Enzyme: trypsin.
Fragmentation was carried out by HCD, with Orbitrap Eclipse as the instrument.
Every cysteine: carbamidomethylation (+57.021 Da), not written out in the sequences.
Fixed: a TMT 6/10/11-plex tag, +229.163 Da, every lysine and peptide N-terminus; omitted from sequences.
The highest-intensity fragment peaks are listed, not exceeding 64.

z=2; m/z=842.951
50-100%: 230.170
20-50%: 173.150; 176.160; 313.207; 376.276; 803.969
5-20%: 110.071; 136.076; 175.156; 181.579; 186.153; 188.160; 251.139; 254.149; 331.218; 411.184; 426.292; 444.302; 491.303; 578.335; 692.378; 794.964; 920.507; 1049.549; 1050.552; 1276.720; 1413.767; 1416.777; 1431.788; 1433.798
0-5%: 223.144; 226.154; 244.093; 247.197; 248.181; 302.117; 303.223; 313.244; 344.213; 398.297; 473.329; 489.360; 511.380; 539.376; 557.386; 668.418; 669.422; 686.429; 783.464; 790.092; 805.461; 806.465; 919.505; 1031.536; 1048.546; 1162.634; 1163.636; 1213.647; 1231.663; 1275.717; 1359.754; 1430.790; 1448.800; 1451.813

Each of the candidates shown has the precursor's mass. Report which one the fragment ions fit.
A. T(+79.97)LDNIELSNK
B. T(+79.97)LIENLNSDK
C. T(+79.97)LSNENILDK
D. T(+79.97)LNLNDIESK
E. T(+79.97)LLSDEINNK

Which one? B, T(+79.97)LIENLNSDK. Compare the matched b and y ions: 2 for A, 8 for B, 3 for C, 2 for D and 3 for E.

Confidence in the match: very strong
Ions assigned: 230.170 = cleaved tag, 376.276 = y1, 426.292 = b2-H3PO4, 692.378 = y4, 411.184 = b1, 578.335 = y3, 491.303 = y2, 806.465 = y5 13C, 805.461 = y5, 539.376 = b3-H3PO4, 1048.546 = y7, 919.505 = y6, 668.418 = b4-H3PO4